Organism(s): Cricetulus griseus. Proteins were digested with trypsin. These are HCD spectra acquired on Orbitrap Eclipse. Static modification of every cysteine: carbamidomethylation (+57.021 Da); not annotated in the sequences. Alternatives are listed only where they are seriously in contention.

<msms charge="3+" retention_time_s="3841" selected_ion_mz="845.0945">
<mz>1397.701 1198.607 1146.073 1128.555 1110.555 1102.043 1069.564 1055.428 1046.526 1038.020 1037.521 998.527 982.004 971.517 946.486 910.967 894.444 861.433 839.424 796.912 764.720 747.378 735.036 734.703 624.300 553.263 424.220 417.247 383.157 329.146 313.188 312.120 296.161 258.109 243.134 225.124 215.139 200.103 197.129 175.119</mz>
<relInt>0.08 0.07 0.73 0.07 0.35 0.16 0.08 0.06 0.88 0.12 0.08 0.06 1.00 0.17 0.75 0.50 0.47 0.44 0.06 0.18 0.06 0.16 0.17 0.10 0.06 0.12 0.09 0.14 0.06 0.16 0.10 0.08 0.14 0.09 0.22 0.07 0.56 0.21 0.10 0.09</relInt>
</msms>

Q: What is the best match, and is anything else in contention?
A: EIAQEAAVEVSQLRDPQHDLER
ID confidence: high

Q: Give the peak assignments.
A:
175.12: y1
200.10: int. AQ
215.14: a2
225.12: b2-H2O
243.13: b2
258.11: int. QE
296.16: b3-H2O
313.19: int. IAQ
329.15: int. AQE
417.25: y3
424.22: b4-H2O
553.26: b5-H2O
624.30: b6-H2O
747.38: y12++
796.91: y13++
839.42: p-NH3+++
861.43: y14++
894.44: y7
910.97: y15++
946.49: y16++
982.00: y17++
1037.52: y18-H2O++
1038.02: y18-NH3++
1046.53: y18++
1102.04: y19-NH3++
1110.56: y19++
1146.07: y20++

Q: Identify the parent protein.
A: Cytochrome b-c1 complex subunit Rieske, mitochondrial (LOC100759002, A0A8C2LKR8), residues 183 to 204; the same sequence is also encoded elsewhere (other genes: 1).

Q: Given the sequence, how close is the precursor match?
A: The m/z should be 845.0929 in theory, so the error is +1.9 ppm.

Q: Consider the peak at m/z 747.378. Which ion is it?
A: m/z 747.378 corresponds to y12++, i.e. the last 12 residues (SQLRDPQHDLER), charge 2+.

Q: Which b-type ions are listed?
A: b2.